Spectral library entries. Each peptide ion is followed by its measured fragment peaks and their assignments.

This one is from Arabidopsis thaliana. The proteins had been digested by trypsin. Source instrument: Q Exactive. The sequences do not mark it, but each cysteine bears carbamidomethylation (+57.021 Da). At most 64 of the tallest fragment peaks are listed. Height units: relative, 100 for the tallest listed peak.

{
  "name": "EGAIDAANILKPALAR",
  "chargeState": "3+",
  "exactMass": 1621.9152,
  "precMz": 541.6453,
  "peakList": [[372.145, 17], [468.209, 9, "b5-H2O+"], [485.236, 13], [498.321, 12, "y9++"], [527.326, 69, "y5+"], [533.838, 21, "y10++"], [569.359, 34, "y11++"], [617.867, 10, "y12-H2O++"], [626.869, 100, "y12++"], [655.425, 42, "y6+"], [683.416, 16, "y13++"], [768.508, 77, "y7+"], [881.591, 19, "y8+"], [995.637, 21, "y9+"]]
}
Estimated confidence: firm